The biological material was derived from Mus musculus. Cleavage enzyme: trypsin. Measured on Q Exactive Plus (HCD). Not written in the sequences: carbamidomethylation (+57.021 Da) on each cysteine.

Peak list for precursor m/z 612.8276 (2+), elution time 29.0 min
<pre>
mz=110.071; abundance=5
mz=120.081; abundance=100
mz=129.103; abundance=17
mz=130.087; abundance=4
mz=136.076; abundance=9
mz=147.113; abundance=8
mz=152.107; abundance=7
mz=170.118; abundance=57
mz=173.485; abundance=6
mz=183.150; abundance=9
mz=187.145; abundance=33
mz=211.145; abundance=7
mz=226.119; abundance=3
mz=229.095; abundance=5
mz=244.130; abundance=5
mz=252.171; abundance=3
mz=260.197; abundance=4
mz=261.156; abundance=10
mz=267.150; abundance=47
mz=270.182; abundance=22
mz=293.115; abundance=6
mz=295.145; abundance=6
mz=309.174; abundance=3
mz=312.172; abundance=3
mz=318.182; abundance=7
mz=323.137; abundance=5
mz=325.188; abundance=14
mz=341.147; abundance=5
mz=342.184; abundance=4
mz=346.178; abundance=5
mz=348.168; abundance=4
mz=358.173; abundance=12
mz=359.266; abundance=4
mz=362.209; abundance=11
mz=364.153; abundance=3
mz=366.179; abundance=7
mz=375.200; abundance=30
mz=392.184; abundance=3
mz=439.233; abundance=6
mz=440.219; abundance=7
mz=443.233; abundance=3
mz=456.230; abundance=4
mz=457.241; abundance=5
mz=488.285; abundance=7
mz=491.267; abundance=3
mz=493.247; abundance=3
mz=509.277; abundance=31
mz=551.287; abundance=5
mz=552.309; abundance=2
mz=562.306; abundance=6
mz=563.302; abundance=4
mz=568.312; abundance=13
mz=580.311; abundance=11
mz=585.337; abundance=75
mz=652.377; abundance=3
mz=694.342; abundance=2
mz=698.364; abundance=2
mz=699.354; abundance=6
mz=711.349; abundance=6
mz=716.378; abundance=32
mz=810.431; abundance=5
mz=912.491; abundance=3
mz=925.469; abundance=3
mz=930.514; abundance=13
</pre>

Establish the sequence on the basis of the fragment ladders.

Neutral mass 1223.641 Da (precursor m/z 612.8276, 2+).

y series, C-terminal residue first, counted from water plus a proton (19.018):
y1 147.113: +128.095 = K
y2 261.156: +114.043 = N
y3 375.200: +114.044 = N
y4 488.285: +113.085 = L/I
y5 585.337: +97.052 = P
y6 716.378: +131.041 = M
y? 930.514: +214.136 = a gap consistent with L/I + T
Going from the last y ion to the whole peptide (MH+): 294.13 = perhaps F + F

b fragments, read from the N-terminus, starting with one proton (1.007):
b2 295.145: +294.138 = perhaps F + F
b? 509.277: +214.132 = a gap consistent with L/I + T

Sequence with mass gaps: <294.138><214.132>MPLNNK. Each L may be isoleucine.

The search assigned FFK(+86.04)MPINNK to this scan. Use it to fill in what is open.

Gap 294.138 -> FF (294.137)
Gap 214.132 -> K(+86.04) (214.132)
The whole peptide comes to 1223.637 Da, against 1223.641 measured.

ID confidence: fairly confident, 90%
Assigned peaks: 120.081 immonium F, 129.103 y1-H2O, 130.087 y1-NH3, 147.113 y1, 183.150 int. PI-CO, 211.145 int. PI, 229.095 int. NN, 244.130 y2-NH3, 261.156 y2, 267.150 a2, 295.145 b2, 325.188 int. PIN, 342.184 int. MPI, 346.178 int. K(+86.04)M, 358.173 y3-NH3, 362.209 int. FK(+86.04), 375.200 y3, 439.233 int. PINN, 443.233 int. K(+86.04)MP, 456.230 int. MPIN, 457.241 y7-NH3^2, 488.285 y4, 491.267 b3-H2O, 493.247 int. FK(+86.04)M, 509.277 b3, 568.312 y5-NH3, 585.337 y5, 699.354 y6-NH3, 716.378 y6, 930.514 y7